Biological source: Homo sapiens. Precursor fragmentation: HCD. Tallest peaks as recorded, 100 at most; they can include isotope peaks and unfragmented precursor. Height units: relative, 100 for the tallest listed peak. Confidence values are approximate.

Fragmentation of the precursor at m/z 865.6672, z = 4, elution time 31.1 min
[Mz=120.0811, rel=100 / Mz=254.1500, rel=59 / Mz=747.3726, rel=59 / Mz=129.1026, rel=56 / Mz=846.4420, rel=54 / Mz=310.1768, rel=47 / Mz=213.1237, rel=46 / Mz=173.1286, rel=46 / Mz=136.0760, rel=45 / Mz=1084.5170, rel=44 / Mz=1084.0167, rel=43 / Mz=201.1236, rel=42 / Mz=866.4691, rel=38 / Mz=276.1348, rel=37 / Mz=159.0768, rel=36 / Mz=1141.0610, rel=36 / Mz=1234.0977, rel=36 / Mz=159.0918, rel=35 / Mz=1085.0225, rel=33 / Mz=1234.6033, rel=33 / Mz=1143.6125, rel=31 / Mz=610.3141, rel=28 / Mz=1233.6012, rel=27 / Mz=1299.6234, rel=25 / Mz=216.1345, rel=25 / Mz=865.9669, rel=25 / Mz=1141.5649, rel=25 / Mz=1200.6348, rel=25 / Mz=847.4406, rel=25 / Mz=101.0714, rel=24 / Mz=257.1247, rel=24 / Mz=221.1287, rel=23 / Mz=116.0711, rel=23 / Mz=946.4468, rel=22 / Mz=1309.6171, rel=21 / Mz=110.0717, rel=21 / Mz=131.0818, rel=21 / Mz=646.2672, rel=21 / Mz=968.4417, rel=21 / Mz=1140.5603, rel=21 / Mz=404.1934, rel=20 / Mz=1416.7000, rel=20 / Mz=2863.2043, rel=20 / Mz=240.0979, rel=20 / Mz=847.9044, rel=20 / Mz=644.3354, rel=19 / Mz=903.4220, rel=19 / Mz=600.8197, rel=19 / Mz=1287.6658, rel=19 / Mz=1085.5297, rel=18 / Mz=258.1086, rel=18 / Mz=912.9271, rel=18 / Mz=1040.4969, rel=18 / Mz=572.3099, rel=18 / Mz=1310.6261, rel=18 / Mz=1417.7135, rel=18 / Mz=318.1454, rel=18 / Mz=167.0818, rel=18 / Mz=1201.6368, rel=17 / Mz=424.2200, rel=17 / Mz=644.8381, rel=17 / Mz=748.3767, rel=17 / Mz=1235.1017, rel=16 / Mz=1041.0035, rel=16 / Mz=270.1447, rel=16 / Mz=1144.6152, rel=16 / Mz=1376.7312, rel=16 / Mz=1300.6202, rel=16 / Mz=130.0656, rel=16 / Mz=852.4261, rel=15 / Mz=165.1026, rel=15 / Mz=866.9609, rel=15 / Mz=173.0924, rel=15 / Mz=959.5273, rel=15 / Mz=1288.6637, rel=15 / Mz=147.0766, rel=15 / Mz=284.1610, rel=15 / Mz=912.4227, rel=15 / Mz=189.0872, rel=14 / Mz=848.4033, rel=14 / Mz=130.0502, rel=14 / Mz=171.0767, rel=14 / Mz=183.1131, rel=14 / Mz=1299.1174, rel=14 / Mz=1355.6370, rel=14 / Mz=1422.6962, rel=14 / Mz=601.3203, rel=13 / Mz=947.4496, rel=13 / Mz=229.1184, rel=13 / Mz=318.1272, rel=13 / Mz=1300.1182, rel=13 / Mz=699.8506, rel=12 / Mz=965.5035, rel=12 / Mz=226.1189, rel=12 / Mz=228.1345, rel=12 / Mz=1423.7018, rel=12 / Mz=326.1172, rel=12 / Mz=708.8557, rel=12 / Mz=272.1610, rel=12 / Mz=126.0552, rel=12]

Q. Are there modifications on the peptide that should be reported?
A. Yes, the peptide carries carbamidomethylation on C28.

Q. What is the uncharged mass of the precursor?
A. That works out to 3458.640 Da: (m/z − 1.00728) × 4.

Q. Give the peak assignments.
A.
326.1172,y2 +C(cam)F
610.3141,y4 +RK
747.3726,y5 +H
846.4420,y6 +V
959.5273,y7 +I
1143.6125,y9 +PS
572.3099,y9²⁺
1200.6348,y10 +G
600.8197,y10²⁺
1287.6658,y11 +S
644.3354,y11²⁺
1416.7000,y12 +E
708.8557,y12²⁺
847.9044,y14²⁺ +YD
912.4227,y15²⁺ +E
1040.4969,y17²⁺ +KQ
1084.0167,y18²⁺ +S
1140.5603,y19²⁺ +I
1233.6012,y20²⁺ +W
1299.1174,y21²⁺ +M
159.0768,b2 +AS
272.1610,b3 +L
699.8506,y12-H2O²⁺
903.4220,y15-H2O²⁺
254.1500,b3-H2O
131.0818,a2
171.0767,int ST-H2O
173.1286,int SL-CO
183.1131,int SL-H2O
189.0872,int ST
201.1236,int SL
216.1345,int SK
240.0979,int QE-H2O
257.1247,int QQ
258.1086,int QE
276.1348,int FQ
318.1272,int MW
404.1934,int FQQ
101.0714,Imm-Q
110.0717,Imm-H
120.0811,Imm-F
136.0760,Imm-Y
159.0918,Imm-W
601.3203,y10²⁺+i
644.8381,y11²⁺+i
748.3767,y5+i
847.4406,y6+i
848.4033,y14²⁺+i
912.9271,y15²⁺+i
1041.0035,y17²⁺+i
1084.5170,y18²⁺+i
1085.0225,y18²⁺+2i
1085.5297,y18²⁺+3i
1141.0610,y19²⁺+i
1141.5649,y19²⁺+2i
1144.6152,y9+i
1201.6368,y10+i
1234.0977,y20²⁺+i
1234.6033,y20²⁺+2i
1235.1017,y20²⁺+3i
1288.6637,y11+i
1299.6234,y21²⁺+i
1300.1182,y21²⁺+2i
1300.6202,y21²⁺+3i
1417.7135,y12+i

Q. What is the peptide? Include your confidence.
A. ASLSTFQQMWISKQEYDESGPSIVHRKC(cam)F
Match confidence: very high

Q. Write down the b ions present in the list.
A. b2 and b3.